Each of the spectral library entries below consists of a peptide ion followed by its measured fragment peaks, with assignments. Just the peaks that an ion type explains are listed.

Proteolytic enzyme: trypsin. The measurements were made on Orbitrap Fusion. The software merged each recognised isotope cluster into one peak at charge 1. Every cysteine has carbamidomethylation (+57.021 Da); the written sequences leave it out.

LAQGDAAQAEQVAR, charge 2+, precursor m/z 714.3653
101.071 ... 734 "Imm-Q";
157.134 ... 287 "a2";
175.119 ... 304 "y1";
185.129 ... 394 "b2";
186.087 ... 132 "int(QG)";
200.103 ... 273 "int(AQ)";
246.156 ... 215 "y2";
301.114 ... 145 "int(QGD)";
313.190 ... 134 "b3";
345.223 ... 109 "y3";
473.282 ... 202 "y4";
602.327 ... 203 "y5";
673.363 ... 560 "y6";
801.419 ... 653 "y7";
872.460 ... 712 "y8";
943.493 ... 542 "y9";
1115.539 ... 999 "y11";
1225.590 ... 295 "y12-H2O"
Estimated confidence: high

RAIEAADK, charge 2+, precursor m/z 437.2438
112.088 ... 30 "Imm-R-NH3";
129.102 ... 607 "y1-H2O";
130.086 ... 412 "y1-NH3";
147.113 ... 471 "y1";
244.130 ... 60 "y2-H2O";
245.112 ... 41 "y2-NH3";
262.140 ... 230 "y2";
333.176 ... 31 "y3";
341.231 ... 32 "b3";
404.218 ... 39 "y4";
428.236 ... 31 "precursor-H2O 2+";
453.250 ... 22 "b4-NH3";
470.272 ... 215 "b4";
513.316 ... 42 "a5";
524.284 ... 31 "b5-NH3";
541.308 ... 265 "b5";
584.350 ... 166 "a6";
612.349 ... 301 "b6";
710.352 ... 42 "b7-NH3";
727.375 ... 535 "b7";
873.481 ... 999 "precursor"
Estimated confidence: high

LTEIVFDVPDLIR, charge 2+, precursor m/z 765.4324
102.056 ... 164 "Imm-E";
120.081 ... 528 "Imm-F";
175.120 ... 229 "y1";
187.145 ... 246 "a2";
197.128 ... 529 "b2-H2O";
215.138 ... 351 "b2";
231.097 ... 113 "int(TE)";
326.171 ... 918 "b3-H2O";
344.180 ... 471 "b3";
613.370 ... 281 "y5";
712.430 ... 525 "y6";
827.451 ... 236 "y7";
974.521 ... 999 "y8"
Estimated confidence: high

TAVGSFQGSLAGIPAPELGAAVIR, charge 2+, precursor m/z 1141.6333
173.092 ... 20 "b2";
175.119 ... 34 "y1";
288.203 ... 19 "y2";
329.182 ... 12 "b4";
545.269 ... 17 "b6-H2O";
586.362 ... 14 "y6";
673.330 ... 22 "b7-H2O";
691.338 ... 24 "b7";
699.453 ... 28 "y7";
748.362 ... 22 "b8";
925.544 ... 98 "y9";
1001.492 ... 14 "b11-H2O";
1058.520 ... 21 "b12-H2O";
1093.636 ... 999 "y11";
1206.717 ... 37 "y12";
1263.737 ... 245 "y13";
1334.781 ... 82 "y14";
1447.849 ... 24 "y15";
1534.895 ... 21 "y16";
1591.901 ... 99 "y17"
Estimated confidence: high